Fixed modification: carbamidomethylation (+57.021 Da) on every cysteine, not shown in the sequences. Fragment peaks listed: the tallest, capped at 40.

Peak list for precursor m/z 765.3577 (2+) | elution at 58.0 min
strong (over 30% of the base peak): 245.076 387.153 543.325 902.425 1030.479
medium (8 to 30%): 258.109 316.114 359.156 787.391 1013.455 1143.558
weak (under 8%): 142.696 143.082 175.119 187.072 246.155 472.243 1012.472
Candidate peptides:
  AADEIQDEDPTVAR (confidence 0.99)
Molecular formula: C62H100N18O27
Theoretical neutral mass: 1528.7005 Da
Share of listed intensity explained: 97%
Bonds covered: 9 of 13
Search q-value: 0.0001
Neutral mass: 1528.701 Da
Order not shown by the fragments: E8-D9, P10-V12
Annotation:
- b2+, 143.082
- y1+, 175.119
- int(AD), 187.072
- int(DE), 245.076
- y2+, 246.155
- b3+, 258.109
- int(ADE), 316.114
- a4+, 359.156
- b4+, 387.153
- y5+, 543.325
- y7+, 787.391
- y8+, 902.425
- y9-H2O+, 1012.472
- y9-NH3+, 1013.455
- y9+, 1030.479
- y10+, 1143.558

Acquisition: The protease here was trypsin. Acquisition instrument: Q Exactive.